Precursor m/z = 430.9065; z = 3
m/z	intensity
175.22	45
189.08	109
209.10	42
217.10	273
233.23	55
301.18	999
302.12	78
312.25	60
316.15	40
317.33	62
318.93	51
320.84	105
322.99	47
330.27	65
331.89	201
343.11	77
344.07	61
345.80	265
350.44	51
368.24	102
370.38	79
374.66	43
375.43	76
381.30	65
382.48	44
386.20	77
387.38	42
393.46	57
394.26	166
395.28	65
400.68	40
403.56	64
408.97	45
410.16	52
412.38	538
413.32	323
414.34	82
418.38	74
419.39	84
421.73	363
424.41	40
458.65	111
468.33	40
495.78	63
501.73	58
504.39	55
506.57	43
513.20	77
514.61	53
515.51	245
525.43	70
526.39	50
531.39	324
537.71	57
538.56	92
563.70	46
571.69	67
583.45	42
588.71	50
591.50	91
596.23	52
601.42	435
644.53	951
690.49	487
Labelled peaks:
m/z 175.22: y1
m/z 301.18: y5 2+
m/z 345.80: b6 2+
m/z 375.43: y3
m/z 394.26: b7 2+
m/z 458.65: b8 2+
m/z 504.39: y4
m/z 515.51: b9 2+
m/z 591.50: b5
m/z 601.42: y5
m/z 690.49: b6
Top hit: LKGYEVPELSR
Conf.: 0.99
Calculated monoisotopic mass: 1289.6980 Da
Mass error: -0.2 ppm
Intensity explained: 34%
Backbone bonds with an ion: 6 of 10
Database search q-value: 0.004
Observed mass: 1289.698 Da

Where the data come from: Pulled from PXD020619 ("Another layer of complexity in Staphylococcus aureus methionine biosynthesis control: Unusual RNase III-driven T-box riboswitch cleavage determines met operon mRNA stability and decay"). Origin (species): Staphylococcus aureus subsp. aureus str. Newman. Proteins were digested with trypsin. Precursors were fragmented using CID. Low-resolution MS/MS; allow 0.5 m/z on fragment masses.